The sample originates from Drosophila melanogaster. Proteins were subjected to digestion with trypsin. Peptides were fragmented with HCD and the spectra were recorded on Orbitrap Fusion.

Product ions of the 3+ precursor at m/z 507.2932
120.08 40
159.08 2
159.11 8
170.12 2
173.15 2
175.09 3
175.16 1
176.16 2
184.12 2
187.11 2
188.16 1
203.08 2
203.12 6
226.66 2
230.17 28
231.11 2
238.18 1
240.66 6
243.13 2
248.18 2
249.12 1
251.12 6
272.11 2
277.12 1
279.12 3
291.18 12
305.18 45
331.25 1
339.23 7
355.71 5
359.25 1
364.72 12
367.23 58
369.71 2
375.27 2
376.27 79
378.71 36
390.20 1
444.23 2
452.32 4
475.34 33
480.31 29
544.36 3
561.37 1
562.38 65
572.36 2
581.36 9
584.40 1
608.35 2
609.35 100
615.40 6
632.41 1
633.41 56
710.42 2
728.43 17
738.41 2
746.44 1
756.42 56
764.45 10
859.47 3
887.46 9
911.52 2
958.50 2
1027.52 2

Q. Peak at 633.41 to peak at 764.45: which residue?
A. Subtraction gives 131.04, which matches the residue mass of methionine (M) (131.04).

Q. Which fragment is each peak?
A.
- y(1), 376.27
- y(2), 475.34
- y(2)^2+, 238.18
- y(3), 562.38
- y(4), 633.41
- y(5), 764.45
- y(6), 911.52
- b(1), 367.23
- b(1)^2+, 184.12
- b(2), 480.31
- b(2)^2+, 240.66
- b(3), 609.35
- b(3)^2+, 305.18
- b(4), 756.42
- b(4)^2+, 378.71
- b(5), 887.46
- b(5)^2+, 444.23
- b(6), 958.50
- y(1)-NH3, 359.25
- y(3)-H2O, 544.36
- y(4)-H2O, 615.40
- y(5)-H2O, 746.44
- b(4)-H2O, 738.41
- b(4)-H2O^2+, 369.71
- b(7)-H2O, 1027.52
- a(1), 339.23
- a(2), 452.32
- a(3), 581.36
- a(4), 728.43
- a(5), 859.47
- AS internal, 159.08
- SV-CO internal, 159.11
- MA-CO internal, 175.09
- SV internal, 187.11
- MA internal, 203.08
- LE internal, 243.13
- EF-CO internal, 249.12
- FM-CO internal, 251.12
- EF internal, 277.12
- FM internal, 279.12
- LEF internal, 390.20
- imm(F), 120.08
- intact tag, 230.17

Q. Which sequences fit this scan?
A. [TMT6plex]-HLEFMASVK[TMT6plex]
Assignment confidence: near certain